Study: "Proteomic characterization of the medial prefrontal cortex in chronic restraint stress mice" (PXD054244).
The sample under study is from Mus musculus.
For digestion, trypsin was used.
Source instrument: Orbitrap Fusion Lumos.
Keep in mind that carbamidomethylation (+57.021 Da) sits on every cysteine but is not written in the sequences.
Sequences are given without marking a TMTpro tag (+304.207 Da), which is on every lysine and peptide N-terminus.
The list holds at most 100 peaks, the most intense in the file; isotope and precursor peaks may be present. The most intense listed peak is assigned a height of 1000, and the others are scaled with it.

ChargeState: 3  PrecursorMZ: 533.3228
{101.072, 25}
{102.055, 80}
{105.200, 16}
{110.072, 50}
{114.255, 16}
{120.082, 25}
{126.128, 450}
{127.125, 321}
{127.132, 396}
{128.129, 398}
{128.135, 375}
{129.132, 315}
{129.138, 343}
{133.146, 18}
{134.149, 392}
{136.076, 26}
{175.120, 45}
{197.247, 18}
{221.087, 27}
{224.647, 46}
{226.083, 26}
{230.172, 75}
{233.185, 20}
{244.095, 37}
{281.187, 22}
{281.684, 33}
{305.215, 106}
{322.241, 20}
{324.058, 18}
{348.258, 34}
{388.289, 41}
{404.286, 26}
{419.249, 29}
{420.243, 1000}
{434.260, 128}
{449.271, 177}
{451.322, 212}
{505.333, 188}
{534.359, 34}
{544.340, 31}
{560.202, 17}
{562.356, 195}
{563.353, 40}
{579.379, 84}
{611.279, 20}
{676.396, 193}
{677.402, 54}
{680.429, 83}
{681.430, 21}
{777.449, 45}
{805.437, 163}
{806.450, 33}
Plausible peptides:
#1 GSINELTQK 99%
Formula: C57[13C]14H122N14[15N]4O22 | Calculated monoisotopic mass: 1596.9332 Da | Bonds covered: 7 of 8 | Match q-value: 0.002 | Protein match: Early endosome antigen 1 (Eea1, Q8BL66) | Protein's organism: Mus musculus | Stretches of unproven order: G1-S2
Fragment annotation:
m/z 101.072: imm(Q)
m/z 102.055: imm(E)
m/z 126.128: reporter
m/z 127.125: reporter
m/z 127.132: reporter
m/z 128.129: reporter
m/z 128.135: reporter
m/z 129.132: reporter
m/z 129.138: reporter
m/z 133.146: reporter
m/z 134.149: reporter
m/z 281.684: y2-NH3^2
m/z 305.215: cleaved tag
m/z 449.271: b2
m/z 451.322: y1
m/z 544.340: b3-H2O
m/z 562.356: b3
m/z 563.353: b3 isotope
m/z 579.379: y2
m/z 676.396: b4
m/z 677.402: b4 isotope
m/z 680.429: y3
m/z 681.430: y3 isotope
m/z 777.449: a5
m/z 805.437: b5